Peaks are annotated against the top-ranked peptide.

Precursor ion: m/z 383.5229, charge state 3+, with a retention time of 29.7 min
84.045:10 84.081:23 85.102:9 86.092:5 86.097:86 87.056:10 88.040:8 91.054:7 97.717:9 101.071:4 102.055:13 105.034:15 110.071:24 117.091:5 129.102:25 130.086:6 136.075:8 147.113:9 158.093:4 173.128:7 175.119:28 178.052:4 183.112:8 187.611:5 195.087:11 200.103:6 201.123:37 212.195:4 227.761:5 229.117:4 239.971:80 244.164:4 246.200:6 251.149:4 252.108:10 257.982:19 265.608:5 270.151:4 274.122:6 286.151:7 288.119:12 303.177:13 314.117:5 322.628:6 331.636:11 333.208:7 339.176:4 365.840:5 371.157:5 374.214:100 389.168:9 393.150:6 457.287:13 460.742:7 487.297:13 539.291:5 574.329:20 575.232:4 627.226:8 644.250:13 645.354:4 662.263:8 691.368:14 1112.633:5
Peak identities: y(1) at 175.119, y(2) at 303.177, y(3) at 374.214, y(3)(2+) at 187.611, y(4) at 487.297, y(5) at 574.329, b(2) at 252.108, b(3) at 389.168, b(3)(2+) at 195.087, b(5) at 575.232, b(5)(2+) at 288.119, b(6) at 662.263, b(6)(2+) at 331.636, y(1)-NH3 at 158.093, y(2)-NH3 at 286.151, b(3)-H2O at 371.157, b(6)-H2O at 644.250, b(6)-H2O(2+) at 322.628, a(1) at 87.056, int SI-CO at 173.128, int SI-H2O at 183.112, int AQ at 200.103, int SI at 201.123, imm. E-H2O at 84.045, imm. L/I at 86.097, imm. Q at 101.071, imm. E at 102.055, imm. H at 110.071
Leading candidate: NHHGESIAQR
P(correct): 99%
Close rivals: none
Mods: none
Error: -1.2 ppm
Explained intensity: 58%
Bond coverage: 7 of 9
Source protein: Spectrin alpha chain (alpha-Spec, P13395)
Location: 1889-1898
Taxon: Drosophila melanogaster
Residues the ladder does not order: N1-H2, G4-E5

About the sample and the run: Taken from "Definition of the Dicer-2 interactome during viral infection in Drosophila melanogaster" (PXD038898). Species of origin: Drosophila melanogaster. Conditions of this sample: material: whole adult flies; extract: anti-GFP immunoprecipitate. Cleaved with trypsin. These spectra were measured on Q Exactive.